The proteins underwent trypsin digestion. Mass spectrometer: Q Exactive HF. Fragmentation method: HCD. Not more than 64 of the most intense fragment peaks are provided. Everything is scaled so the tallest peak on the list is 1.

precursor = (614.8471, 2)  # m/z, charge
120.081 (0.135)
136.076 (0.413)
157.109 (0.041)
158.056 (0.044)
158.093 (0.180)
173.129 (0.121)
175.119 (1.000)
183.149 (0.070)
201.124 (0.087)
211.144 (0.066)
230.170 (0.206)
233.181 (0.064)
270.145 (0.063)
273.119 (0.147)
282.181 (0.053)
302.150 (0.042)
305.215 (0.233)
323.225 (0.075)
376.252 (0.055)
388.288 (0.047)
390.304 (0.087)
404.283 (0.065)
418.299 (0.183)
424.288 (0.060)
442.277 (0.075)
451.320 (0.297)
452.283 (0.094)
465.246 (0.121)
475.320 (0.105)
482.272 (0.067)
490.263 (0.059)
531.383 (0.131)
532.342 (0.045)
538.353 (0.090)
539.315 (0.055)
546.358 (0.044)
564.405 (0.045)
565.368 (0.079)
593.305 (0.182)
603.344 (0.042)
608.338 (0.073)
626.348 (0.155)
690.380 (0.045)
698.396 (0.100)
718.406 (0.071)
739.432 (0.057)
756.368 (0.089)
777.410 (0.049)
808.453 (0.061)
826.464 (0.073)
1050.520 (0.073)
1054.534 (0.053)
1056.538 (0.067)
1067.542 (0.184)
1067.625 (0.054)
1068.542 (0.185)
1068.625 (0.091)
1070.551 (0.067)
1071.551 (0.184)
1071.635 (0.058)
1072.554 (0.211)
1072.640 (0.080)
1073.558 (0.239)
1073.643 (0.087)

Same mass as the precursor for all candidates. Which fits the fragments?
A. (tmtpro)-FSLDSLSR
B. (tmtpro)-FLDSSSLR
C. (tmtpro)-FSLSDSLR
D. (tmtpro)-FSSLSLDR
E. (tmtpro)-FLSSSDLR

It is D, (tmtpro)-FSSLSLDR. Counting the matched b and y ions gives 5 for A, 4 for B, 7 for C, 10 for D and 7 for E.

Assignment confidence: firm
Peak labels: y1 at 175.119, y4 at 490.263, y5 at 603.344, y6 at 690.380, y7 at 777.410, b1 at 452.283, b2 at 539.315, b3 at 626.348, b4 at 739.432, b5 at 826.464, y1-H2O at 157.109, y1-NH3 at 158.093, y2-NH3 at 273.119, b3-H2O at 608.338, b5-H2O at 808.453, a1 at 424.288, F immonium at 120.081, intact tag at 305.215